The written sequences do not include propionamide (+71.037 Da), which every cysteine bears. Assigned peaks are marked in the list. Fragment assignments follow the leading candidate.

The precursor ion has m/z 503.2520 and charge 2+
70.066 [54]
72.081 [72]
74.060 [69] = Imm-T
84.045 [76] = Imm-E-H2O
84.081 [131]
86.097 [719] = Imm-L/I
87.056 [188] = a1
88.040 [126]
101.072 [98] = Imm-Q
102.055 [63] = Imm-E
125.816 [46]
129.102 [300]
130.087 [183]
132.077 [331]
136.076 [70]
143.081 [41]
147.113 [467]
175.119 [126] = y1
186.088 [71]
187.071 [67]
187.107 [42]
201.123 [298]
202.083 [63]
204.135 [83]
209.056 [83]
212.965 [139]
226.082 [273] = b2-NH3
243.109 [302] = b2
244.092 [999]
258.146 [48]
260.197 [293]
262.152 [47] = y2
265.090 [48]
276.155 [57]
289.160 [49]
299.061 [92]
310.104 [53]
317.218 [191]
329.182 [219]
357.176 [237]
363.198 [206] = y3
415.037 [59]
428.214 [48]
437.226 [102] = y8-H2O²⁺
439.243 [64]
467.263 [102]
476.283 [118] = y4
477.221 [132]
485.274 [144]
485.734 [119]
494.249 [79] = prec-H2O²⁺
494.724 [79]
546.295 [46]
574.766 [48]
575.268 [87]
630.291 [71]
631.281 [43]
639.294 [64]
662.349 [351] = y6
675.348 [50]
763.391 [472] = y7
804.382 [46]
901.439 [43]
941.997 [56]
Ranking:
  NQTGEITSR	0.99
Mods: none
Chemical formula: C39H68N14O17
Calculated monoisotopic mass: 1004.4887 Da
Precursor mass error: +0.8 ppm
Matched intensity: 34%
Cleavages seen: 6 of 8
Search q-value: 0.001
From protein: Antigen peptide transporter 1 (TAP1, A6QPZ6)
Location: 279-287
Precursor neutral mass: 1004.489 Da
Order taken from the database: N1-Q2, G4-E5

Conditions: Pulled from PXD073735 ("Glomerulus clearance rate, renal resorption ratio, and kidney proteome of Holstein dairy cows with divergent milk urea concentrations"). The sample was prepared from Bos taurus. Recorded for this sample: strain: German Holstein; material: kidney cortex and medulla; medium: total mixed ration, 15% crude protein. Proteins were proteolysed with trypsin. Analysis was carried out on Q Exactive HF.